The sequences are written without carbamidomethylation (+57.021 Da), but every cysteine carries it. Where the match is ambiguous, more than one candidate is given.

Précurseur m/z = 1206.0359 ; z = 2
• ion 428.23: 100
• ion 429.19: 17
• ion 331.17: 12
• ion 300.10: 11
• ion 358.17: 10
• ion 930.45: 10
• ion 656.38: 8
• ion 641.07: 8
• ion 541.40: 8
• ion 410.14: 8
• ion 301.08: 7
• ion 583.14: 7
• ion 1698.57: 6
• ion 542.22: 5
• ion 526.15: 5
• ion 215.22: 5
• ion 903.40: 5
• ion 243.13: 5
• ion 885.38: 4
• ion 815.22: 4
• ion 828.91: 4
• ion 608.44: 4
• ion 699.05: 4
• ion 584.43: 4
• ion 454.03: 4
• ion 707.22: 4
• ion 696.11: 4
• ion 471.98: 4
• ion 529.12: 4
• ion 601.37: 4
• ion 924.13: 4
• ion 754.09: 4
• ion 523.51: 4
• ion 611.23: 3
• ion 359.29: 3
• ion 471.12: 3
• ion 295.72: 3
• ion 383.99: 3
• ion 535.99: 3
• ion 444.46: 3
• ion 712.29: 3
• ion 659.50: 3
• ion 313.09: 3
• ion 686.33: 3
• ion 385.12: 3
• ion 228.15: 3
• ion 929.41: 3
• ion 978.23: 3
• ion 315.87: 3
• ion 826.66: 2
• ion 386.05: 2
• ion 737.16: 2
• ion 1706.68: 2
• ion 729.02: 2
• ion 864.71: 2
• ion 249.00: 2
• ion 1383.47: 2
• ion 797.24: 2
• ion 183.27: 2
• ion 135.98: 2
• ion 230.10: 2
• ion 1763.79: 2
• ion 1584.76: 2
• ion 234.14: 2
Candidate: IEDLNEGMDFDTM[Oxidation]DIDLPPSK
Reliability: 50%
Other possibilities: IEDLNEGM[Oxidation]DFDTMDIDLPPSK (prob. 35%)
Neutral mass: 2410.057 Da
Labelled peaks (best match): a(2) at 215.22; y(2) at 234.14; b(2) at 243.13; y(3) at 331.17; b(3) at 358.17; b(3) isotope at 359.29; y(4) at 428.23; y(4) isotope at 429.19; b(4) at 471.12; y(5) at 541.40; y(6) at 656.38; a(6) at 686.33; b(8)-NH3 at 885.38

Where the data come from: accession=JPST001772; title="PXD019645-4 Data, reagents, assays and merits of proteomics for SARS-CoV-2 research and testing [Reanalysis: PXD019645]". The enzyme used for digestion was trypsin. The data come from Orbitrap Fusion Lumos. Expect fragment mass errors of up to 0.5 m/z.